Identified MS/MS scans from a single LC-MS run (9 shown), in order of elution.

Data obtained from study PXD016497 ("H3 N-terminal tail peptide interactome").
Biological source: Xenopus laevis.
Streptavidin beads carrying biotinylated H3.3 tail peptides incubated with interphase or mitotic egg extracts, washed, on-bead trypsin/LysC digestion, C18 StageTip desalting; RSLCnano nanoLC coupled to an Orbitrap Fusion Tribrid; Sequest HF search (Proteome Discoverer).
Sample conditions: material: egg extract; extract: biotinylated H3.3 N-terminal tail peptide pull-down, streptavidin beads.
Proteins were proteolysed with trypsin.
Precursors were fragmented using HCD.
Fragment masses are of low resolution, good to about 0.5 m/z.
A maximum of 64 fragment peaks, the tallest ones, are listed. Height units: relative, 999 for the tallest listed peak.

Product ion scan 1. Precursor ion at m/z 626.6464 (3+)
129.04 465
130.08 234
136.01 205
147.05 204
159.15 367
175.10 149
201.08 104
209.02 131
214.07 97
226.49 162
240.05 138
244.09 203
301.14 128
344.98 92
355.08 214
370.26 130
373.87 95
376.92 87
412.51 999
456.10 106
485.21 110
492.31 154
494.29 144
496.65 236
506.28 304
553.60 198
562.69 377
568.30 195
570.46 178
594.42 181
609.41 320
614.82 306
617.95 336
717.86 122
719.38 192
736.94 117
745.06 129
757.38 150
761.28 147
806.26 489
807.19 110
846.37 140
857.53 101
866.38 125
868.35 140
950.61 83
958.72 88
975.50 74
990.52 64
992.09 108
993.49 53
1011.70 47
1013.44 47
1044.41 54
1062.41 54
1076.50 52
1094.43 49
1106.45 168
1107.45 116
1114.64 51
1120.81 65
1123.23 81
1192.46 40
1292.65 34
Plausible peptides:
1. QQTDISVNWSGGLHHAK 99%
Fragment assignments: 147.05 -> y_1 | 355.08 -> y_3 | 492.31 -> y_4 | 719.38 -> y_7 | 806.26 -> y_8 | 496.65 -> y_9^2 | 1106.45 -> y_10 | 553.60 -> y_10^2 | 1292.65 -> y_12 | 761.28 -> y_14^2 | 129.04 -> y_1-H2O | 201.08 -> y_2-NH3 | 975.50 -> y_9-NH3 | 594.42 -> y_11-H2O^2 | 240.05 -> b_2-NH3 | 456.10 -> b_4-NH3 | 568.30 -> b_5-H2O | 868.35 -> b_8-H2O | 857.53 -> b_16-H2O^2 | 866.38 -> b_16^2 or y_16-H2O^2 | 159.15 -> immonium W | 807.19 -> y_8+i | 1107.45 -> y_10+i

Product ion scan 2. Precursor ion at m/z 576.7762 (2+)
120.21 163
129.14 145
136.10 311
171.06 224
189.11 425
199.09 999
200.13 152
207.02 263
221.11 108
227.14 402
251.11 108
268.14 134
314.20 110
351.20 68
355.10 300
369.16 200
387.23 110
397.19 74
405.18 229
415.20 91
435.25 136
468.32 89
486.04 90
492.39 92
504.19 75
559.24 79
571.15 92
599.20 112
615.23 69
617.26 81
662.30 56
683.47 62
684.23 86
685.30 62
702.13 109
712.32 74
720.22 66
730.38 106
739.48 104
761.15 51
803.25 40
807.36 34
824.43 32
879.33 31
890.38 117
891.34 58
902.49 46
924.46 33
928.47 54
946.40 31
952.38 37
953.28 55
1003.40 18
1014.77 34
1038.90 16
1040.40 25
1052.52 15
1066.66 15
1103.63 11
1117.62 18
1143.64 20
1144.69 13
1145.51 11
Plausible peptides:
1. ILSTMDSPTST 99%
Fragment assignments: 120.21 -> y_1 | 207.02 -> y_2 | 405.18 -> y_4 | 492.39 -> y_5 | 227.14 -> b_2 | 314.20 -> b_3 | 415.20 -> b_4 | 946.40 -> b_9 | 189.11 -> y_2-H2O | 720.22 -> y_7-H2O | 397.19 -> b_4-H2O | 730.38 -> b_7-H2O | 928.47 -> b_9-H2O | 199.09 -> a_2 | 387.23 -> a_4

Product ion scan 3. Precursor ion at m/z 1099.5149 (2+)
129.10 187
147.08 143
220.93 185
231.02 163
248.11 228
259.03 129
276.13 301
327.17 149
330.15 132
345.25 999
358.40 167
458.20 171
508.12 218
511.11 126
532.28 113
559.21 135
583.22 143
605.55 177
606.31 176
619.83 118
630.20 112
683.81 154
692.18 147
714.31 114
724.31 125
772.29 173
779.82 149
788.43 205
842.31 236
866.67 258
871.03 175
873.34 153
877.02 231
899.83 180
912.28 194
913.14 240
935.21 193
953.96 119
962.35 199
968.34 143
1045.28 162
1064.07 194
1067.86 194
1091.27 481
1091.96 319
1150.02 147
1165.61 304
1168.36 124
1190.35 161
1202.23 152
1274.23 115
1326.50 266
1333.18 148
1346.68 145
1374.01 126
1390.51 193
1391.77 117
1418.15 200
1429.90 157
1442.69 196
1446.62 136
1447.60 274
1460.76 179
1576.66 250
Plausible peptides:
1. QFVTFEGSHYFYSPYPTK 99%
Fragment assignments: 147.08 -> y_1 | 345.25 -> y_3 | 1165.61 -> y_9 | 583.22 -> y_9^2 | 1446.62 -> y_12 | 276.13 -> b_2 | 129.10 -> y_1-H2O | 327.17 -> y_3-H2O | 259.03 -> b_2-NH3 | 458.20 -> b_4-H2O | 1326.50 -> b_11-NH3 | 1576.66 -> b_13-NH3 | 248.11 -> y_2 or a_2 | 724.31 -> a_6 or y_12^2 | 788.43 -> y_13^2 or b_13-H2O^2

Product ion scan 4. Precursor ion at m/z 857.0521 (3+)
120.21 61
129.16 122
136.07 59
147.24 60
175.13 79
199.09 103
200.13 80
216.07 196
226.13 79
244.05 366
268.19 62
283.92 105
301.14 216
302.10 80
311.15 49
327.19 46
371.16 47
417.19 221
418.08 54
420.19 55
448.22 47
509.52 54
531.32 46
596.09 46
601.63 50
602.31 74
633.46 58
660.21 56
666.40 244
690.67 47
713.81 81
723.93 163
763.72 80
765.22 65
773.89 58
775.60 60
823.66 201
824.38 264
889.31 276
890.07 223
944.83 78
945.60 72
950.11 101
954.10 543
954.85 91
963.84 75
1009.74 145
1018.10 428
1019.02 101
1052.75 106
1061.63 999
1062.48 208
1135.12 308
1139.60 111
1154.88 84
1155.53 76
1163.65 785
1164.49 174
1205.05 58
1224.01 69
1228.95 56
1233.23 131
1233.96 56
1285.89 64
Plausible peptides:
1. NEGFSQEMSLDEWRSLQDQNR 99%
Fragment assignments: 175.13 -> y_1 | 417.19 -> y_3 | 660.21 -> y_5 | 666.40 -> y_10^2 | 723.93 -> y_11^2 | 824.38 -> y_13^2 | 889.31 -> y_14^2 | 954.10 -> y_15^2 | 1018.10 -> y_16^2 | 1061.63 -> y_17^2 | 1135.12 -> y_18^2 | 1163.65 -> y_19^2 | 244.05 -> b_2 | 301.14 -> b_3 | 448.22 -> b_4 | 226.13 -> b_2-H2O | 283.92 -> b_3-NH3 | 216.07 -> a_2 | 420.19 -> a_4 | 120.21 -> immonium F | 418.08 -> y_3+i

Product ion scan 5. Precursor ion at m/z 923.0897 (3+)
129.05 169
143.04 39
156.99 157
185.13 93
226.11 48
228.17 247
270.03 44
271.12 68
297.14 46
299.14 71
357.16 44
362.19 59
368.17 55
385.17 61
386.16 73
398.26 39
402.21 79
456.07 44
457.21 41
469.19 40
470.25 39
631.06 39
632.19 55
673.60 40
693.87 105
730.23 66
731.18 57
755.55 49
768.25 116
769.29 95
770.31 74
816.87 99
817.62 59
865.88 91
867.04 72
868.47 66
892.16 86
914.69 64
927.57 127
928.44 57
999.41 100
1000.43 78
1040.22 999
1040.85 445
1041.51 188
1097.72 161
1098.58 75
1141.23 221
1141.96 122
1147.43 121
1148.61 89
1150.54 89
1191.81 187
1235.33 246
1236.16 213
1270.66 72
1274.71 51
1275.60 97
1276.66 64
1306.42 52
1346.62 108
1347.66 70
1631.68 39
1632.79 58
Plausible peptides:
1. GVAASTSDPQAASDMLDSARDVMEGSAK 90%
Fragment assignments: 362.19 -> y_4 | 1150.54 -> y_11 | 755.55 -> y_14^2 | 892.16 -> y_17^2 | 927.57 -> y_18^2 | 1040.22 -> y_20^2 | 693.87 -> y_20^3 | 1097.72 -> y_21^2 | 1141.23 -> y_22^2 | 1191.81 -> y_23^2 | 1235.33 -> y_24^2 | 1270.66 -> y_25^2 | 1306.42 -> y_26^2 | 156.99 -> b_2 | 228.17 -> b_3 | 299.14 -> b_4 | 386.16 -> b_5 | 1275.60 -> b_26^2 | 1346.62 -> y_27-H2O^2 | 368.17 -> b_5-H2O | 469.19 -> b_6-H2O | 768.25 -> b_9-H2O | 129.05 -> a_2 or y_1-H2O

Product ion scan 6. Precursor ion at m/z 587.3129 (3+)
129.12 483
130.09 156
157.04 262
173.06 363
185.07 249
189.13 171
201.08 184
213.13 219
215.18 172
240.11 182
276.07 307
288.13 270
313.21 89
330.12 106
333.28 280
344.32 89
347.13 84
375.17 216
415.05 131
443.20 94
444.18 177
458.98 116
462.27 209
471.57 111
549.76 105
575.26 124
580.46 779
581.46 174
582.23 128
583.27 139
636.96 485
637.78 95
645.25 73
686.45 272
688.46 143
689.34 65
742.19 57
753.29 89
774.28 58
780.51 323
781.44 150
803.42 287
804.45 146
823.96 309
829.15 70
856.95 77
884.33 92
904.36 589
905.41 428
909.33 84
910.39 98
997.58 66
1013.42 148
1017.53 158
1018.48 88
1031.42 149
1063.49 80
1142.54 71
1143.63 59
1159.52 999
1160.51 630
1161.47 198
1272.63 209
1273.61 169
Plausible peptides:
1. LSGMVLPALREWMEK 90%
Fragment assignments: 276.07 -> y_2 | 1159.52 -> y_9 | 580.46 -> y_9^2 | 1272.63 -> y_10 | 636.96 -> y_10^2 | 686.45 -> y_11^2 | 780.51 -> y_13^2 | 823.96 -> y_14^2 | 549.76 -> y_14^3 | 201.08 -> b_2 | 129.12 -> y_1-H2O | 1142.54 -> y_9-NH3 | 240.11 -> b_3-H2O | 583.27 -> b_6-H2O | 173.06 -> a_2 | 575.26 -> y_4-H2O or b_11-H2O^2 | 1143.63 -> y_9-NH3+i | 1160.51 -> y_9+i | 1273.61 -> y_10+i

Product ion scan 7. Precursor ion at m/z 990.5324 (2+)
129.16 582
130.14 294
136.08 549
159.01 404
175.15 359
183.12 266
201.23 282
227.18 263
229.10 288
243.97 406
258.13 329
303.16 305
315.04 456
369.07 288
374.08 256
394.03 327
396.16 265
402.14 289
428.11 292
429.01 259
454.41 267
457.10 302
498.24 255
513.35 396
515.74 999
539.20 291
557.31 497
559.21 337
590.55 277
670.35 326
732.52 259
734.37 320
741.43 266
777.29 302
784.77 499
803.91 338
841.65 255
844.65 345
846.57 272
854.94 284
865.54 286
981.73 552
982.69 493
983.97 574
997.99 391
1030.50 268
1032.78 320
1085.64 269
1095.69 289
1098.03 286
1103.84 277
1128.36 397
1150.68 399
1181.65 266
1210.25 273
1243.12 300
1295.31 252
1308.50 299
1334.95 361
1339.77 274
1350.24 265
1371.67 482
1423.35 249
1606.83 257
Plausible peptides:
1. ISNLLMYDAVTSDILRR 90%
Fragment assignments: 175.15 -> y_1 | 557.31 -> y_4 | 1030.50 -> y_9 | 515.74 -> y_9^2 | 777.29 -> y_13^2 | 201.23 -> b_2 | 315.04 -> b_3 | 428.11 -> b_4 | 539.20 -> y_4-H2O | 741.43 -> y_6-H2O | 183.12 -> b_2-H2O | 1308.50 -> b_12 or y_11 | 981.73 -> precursor-H2O^2 | 136.08 -> immonium Y

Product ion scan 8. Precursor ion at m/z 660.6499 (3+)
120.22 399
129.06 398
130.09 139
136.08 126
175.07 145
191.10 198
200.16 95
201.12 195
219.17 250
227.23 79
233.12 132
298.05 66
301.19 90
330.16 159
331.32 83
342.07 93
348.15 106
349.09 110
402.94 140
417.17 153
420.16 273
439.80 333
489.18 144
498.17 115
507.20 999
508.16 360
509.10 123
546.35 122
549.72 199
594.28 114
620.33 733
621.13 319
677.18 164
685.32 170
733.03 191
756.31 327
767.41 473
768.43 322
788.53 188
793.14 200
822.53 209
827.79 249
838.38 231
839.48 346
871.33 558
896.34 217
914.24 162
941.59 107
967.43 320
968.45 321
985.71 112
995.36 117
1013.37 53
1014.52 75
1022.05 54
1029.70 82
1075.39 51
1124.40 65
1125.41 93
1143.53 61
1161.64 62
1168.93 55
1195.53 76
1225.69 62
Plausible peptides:
1. FAGGDYTTTVEAFISASSR 99%
Fragment assignments: 175.07 -> y_1 | 349.09 -> y_3 | 420.16 -> y_4 | 507.20 -> y_5 | 620.33 -> y_6 | 767.41 -> y_7 | 838.38 -> y_8 | 967.43 -> y_9 | 685.32 -> y_13^2 | 219.17 -> b_2 | 914.24 -> b_9 | 1013.37 -> b_10 | 489.18 -> y_5-H2O | 201.12 -> b_2-H2O | 896.34 -> b_9-H2O | 995.36 -> b_10-H2O | 498.17 -> b_10-H2O^2 | 1124.40 -> b_11-H2O | 1195.53 -> b_12-H2O | 191.10 -> a_2 | 120.22 -> immonium F | 136.08 -> immonium Y | 508.16 -> y_5+i | 621.13 -> y_6+i

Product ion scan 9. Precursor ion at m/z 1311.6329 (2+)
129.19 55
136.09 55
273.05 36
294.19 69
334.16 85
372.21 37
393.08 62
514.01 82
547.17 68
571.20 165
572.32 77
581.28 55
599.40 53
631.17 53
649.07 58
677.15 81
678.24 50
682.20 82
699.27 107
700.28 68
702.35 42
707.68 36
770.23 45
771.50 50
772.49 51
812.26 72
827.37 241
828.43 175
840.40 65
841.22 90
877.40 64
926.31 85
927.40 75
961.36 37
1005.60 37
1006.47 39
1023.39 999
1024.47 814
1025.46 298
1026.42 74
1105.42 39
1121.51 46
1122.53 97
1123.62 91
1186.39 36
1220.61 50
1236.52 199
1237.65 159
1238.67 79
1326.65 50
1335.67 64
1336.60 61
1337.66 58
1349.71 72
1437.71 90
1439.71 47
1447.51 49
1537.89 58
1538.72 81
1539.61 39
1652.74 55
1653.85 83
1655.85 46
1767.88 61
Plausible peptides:
1. YGLMDNYLDTTVNVPVGAQGGYFK 99%
Fragment assignments: 294.19 -> y_2 | 514.01 -> y_4 | 571.20 -> y_5 | 699.27 -> y_6 | 770.23 -> y_7 | 827.37 -> y_8 | 926.31 -> y_9 | 1023.39 -> y_10 | 1122.53 -> y_11 | 1236.52 -> y_12 | 1335.67 -> y_13 | 1652.74 -> y_16 | 334.16 -> b_3 | 1186.39 -> b_10 | 682.20 -> y_6-NH3 | 1006.47 -> y_10-NH3 | 1105.42 -> y_11-NH3 | 677.15 -> b_6-NH3 | 1767.88 -> a_16 | 572.32 -> y_5+i | 1024.47 -> y_10+i | 1237.65 -> y_12+i | 1336.60 -> y_13+i